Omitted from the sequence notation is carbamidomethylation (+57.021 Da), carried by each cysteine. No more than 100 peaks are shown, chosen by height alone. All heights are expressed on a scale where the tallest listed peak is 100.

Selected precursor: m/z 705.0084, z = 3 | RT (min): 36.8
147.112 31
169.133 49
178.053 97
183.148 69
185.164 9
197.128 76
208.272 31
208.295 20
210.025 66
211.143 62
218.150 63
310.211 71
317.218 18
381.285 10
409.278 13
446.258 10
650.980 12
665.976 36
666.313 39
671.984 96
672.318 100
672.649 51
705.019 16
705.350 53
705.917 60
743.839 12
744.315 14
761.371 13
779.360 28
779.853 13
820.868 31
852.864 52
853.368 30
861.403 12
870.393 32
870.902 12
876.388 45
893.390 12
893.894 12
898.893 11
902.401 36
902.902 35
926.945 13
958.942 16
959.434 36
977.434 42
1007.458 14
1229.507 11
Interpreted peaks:
ion	m/z
y1	147.11
y2	218.15
y3	317.22
y4	446.26
y7	761.37
y8	876.39
y9	977.43
y11	1229.51
y14²⁺	743.84
y15²⁺	779.36
y16²⁺	852.86
y17²⁺	902.40
y18²⁺	958.94
y19²⁺	1007.46
y19³⁺	671.98
b2	197.13
b3	310.21
b4	409.28
b17²⁺	898.89
y9-H2O	959.43
y16-CH4SO²⁺	820.87
y17-H2O²⁺	893.39
y18-CH4SO²⁺	926.95
a2	169.13
a4	381.29
int. PL-CO	183.15
int. PL	211.14
y19³⁺+i	672.32
y19³⁺+2i	672.65
y16²⁺+i	853.37
y17-H2O²⁺+i	893.89
y17²⁺+i	902.90
Possible peptides:
- VPLVM[+15.9949]AGSIDHTDADEEVAK | 99%
PTMs: oxidation on M5
Molecular formula: C89H145N23O34S
Calculated monoisotopic mass: 2112.0045 Da
Precursor mass error: -0.5 ppm
Explained intensity: 69%
Precursor neutral mass: 2112.003 Da
Order taken from the database: G7-I9, D10-H11, A14-E16

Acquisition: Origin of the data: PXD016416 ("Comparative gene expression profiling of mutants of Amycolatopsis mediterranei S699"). Taxonomy: Amycolatopsis mediterranei S699. Sample conditions: material: cells. The proteins were cleaved with trypsin. MS/MS acquired on Q Exactive.